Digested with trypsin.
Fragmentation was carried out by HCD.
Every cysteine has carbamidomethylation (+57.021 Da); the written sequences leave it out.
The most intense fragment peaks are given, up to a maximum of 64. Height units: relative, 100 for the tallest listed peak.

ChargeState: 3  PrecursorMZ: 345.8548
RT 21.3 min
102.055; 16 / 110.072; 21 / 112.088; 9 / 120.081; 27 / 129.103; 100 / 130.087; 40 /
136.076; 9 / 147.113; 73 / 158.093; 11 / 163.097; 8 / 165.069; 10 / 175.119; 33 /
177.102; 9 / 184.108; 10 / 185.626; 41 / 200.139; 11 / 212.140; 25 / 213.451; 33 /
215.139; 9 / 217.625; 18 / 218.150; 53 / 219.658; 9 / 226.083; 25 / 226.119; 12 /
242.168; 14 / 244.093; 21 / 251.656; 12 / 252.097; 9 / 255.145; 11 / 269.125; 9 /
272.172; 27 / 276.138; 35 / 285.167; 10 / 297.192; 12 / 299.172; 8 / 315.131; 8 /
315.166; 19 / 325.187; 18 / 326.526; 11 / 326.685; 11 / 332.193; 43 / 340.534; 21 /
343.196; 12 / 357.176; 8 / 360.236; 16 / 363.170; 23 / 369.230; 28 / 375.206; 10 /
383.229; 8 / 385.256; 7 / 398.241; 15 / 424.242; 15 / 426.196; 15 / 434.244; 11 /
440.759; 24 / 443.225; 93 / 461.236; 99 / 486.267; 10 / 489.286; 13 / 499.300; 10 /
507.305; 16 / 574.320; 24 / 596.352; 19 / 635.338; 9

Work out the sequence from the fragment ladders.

Precursor m/z 345.8548, charge 3+, neutral mass 1034.543 Da.

y ladder as read from the C-terminus, with water plus a proton (19.018) as the base:
y1 147.113: +128.095 = K
y2 218.150: +71.037 = A
y3 332.193: +114.043 = N
y4 461.236: +129.043 = E
y5 574.320: +113.084 = L/I
Delta (MH+ - last y): 461.23 = a gap (residues unknown)

Series: b; read from: N-terminus; start: a proton (1.007):
b2 276.138: +275.131 = a mass that would fit F + Q, or K + M(+15.99)
b3 363.170: +87.032 = S

Given the precursor mass, the b ion at 363.170 and the y ion at 574.320 break bonds that are 99.07 apart: V

Putting the steps together: (275.131 Da)SVLENAK. This is not a full sequence. L stands for leucine or isoleucine, which have the same mass.

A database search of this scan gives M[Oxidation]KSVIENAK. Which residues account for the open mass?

275.131 Da is M[Oxidation]K, whose residues add up to 275.130.
Total: 1034.543 Da calculated, 1034.543 Da from the precursor.

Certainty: high, 99%
Peaks accounted for: 102.055 = imm. E, 129.103 = y1-H2O, 130.087 = y1-NH3, 147.113 = y1, 200.139 = y2-H2O, 212.140 = b2-CH4SO, 218.150 = y2, 276.138 = b2, 299.172 = b3-CH4SO, 315.131 = int(ENA), 315.166 = y3-NH3, 332.193 = y3, 357.176 = int(IEN), 363.170 = b3, 398.241 = b4-CH4SO, 443.225 = y4-H2O, 461.236 = y4, 574.320 = y5